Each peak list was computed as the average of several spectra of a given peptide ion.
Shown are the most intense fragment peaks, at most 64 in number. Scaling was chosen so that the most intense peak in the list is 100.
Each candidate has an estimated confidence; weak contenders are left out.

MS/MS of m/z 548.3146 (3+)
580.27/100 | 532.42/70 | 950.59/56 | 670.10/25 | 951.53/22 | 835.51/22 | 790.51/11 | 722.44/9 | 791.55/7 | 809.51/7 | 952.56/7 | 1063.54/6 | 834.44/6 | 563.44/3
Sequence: (itraq8)-VC(cam)GTIDIEK(itraq8) (99%)
Mods: an iTRAQ 8-plex tag on the N-terminus, carbamidomethylation on C2 and an iTRAQ 8-plex tag on K9
Bond coverage: 4 of 8
Order taken from the database: V1-T4, E8-K9
Labelled peaks:
532.42 b7++
563.44 y2-NH3+
580.27 y2+
722.44 b4+
790.51 y4-H2O+
791.55 y4-H2O+ M+1
835.51 b5+
950.59 b6+
951.53 b6+ M+1
1063.54 b7+

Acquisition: Organism(s): Arabidopsis thaliana. The technique used to fragment the peptides was CID. Fragment tolerance: 0.5 m/z.